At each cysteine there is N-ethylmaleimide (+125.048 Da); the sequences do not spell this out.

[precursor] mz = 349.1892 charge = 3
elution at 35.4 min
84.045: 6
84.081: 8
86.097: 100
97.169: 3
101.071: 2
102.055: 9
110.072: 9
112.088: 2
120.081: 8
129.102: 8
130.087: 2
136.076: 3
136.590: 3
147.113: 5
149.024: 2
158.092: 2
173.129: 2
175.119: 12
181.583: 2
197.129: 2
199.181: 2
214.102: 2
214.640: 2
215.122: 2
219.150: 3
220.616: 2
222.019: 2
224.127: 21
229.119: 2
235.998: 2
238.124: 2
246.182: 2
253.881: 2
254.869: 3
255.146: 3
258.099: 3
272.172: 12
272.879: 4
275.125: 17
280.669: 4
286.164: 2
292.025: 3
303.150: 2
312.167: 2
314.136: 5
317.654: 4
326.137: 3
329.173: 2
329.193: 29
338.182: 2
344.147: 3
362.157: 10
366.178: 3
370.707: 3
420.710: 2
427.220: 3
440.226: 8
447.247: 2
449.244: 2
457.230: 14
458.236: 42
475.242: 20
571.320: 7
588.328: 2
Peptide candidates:
1) HHSLIEGPR: near certain
Modifications: none; Elemental formula: C45H72N16O13; Calculated monoisotopic mass: 1044.5465 Da; Precursor error: -0.7 ppm; Share of listed intensity explained: 72%; Bond coverage: 7 of 8; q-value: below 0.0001; Source protein: Guanine nucleotide-releasing factor 2 (C3G, O77086); Protein positions: 898-906; Protein's organism: Drosophila melanogaster; Order not shown by the fragments: none
Fragment assignments:
- y1, 175.119
- y2, 272.172
- y2²⁺, 136.590
- y3, 329.193
- y4, 458.236
- y5, 571.320
- y5²⁺, 286.164
- b2, 275.125
- b3, 362.157
- b3²⁺, 181.583
- b4, 475.242
- b4²⁺, 238.124
- b5, 588.328
- y1-NH3, 158.092
- y2-NH3, 255.146
- y3-NH3, 312.167
- y4-H2O, 440.226
- y4-H2O²⁺, 220.616
- b3-H2O, 344.147
- b4-H2O, 457.230
- b4-H2O²⁺, 229.119
- b8-H2O²⁺, 427.220
- a4, 447.247
- internal-HSL, 338.182
- immonium E-H2O, 84.045
- immonium L/I, 86.097
- immonium E, 102.055
- immonium H, 110.072
- immonium R-NH3, 112.088

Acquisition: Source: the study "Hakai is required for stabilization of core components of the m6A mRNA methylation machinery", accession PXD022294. Sample organism: Drosophila melanogaster. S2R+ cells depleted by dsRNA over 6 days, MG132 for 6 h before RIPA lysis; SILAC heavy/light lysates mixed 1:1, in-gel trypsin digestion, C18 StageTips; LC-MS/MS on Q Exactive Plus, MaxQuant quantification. The sample was digested using trypsin. The peptide ions were fragmented by HCD; the mass spectrometer was Q Exactive Plus.